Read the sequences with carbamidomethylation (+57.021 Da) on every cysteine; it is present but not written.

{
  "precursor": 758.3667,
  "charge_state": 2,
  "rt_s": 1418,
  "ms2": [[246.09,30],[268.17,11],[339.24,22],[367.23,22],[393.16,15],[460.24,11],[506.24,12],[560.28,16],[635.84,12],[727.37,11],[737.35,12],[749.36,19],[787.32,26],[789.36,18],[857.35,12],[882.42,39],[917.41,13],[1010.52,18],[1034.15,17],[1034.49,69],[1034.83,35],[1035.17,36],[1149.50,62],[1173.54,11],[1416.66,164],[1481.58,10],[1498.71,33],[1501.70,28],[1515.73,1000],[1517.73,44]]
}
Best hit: VPGITMQNDQGEAR - 90%
PTMs: none | Molecular formula: C61H102N20O23S | Monoisotopic mass: 1514.7147 Da | Matched intensity: 73% | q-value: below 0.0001 | Precursor neutral mass: 1514.719 Da | Order not shown by the fragments: P2-I4, T5-M6, N8-D9, Q10-R14
Identified fragments: 1515.73 [p] | 1416.66 [y13] | 1149.50 [y10] | 339.24 [a4] | 367.23 [b4] | 749.36 [p-H2O++] | 789.36 [y7] | 560.28 [y5] | 917.41 [y8]

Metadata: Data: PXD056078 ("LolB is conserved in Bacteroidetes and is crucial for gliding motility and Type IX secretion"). This sample is of Flavobacterium johnsoniae origin. Digestion protease: trypsin. Spectra from timsTOF Pro.